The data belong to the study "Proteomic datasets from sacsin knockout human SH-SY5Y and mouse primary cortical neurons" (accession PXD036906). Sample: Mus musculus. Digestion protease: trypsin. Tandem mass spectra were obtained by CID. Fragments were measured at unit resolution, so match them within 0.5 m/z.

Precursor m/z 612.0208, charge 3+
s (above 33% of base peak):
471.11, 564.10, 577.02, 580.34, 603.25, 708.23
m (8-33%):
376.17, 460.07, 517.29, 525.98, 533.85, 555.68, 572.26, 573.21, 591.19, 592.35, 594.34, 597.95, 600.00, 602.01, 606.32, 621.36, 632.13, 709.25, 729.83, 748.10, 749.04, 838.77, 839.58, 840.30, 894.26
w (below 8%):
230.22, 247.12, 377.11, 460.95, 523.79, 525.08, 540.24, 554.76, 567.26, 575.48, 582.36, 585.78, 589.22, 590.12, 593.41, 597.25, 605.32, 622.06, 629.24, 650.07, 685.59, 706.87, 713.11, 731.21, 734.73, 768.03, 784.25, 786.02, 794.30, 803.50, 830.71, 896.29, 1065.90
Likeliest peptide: [TMT6plex]-FSEDADRVLPVK[TMT6plex]
Confidence: confident, 99%
PTMs: a TMT 6/10/11-plex tag on the N-terminus and a TMT 6/10/11-plex tag on K12; Error: +0.2 ppm; Explained intensity: 33%; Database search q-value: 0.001; Precursor neutral mass: 1833.041 Da
Annotation:
376.17  y1
471.11  y6^2+
525.98  b7^2+
564.10  y8^2+
572.26  y3
573.21  y3 M+1
621.36  y9^2+
632.13  b9^2+
708.23  b4
709.25  b4 M+1
729.83  b11^2+ or y11^2+
894.26  b6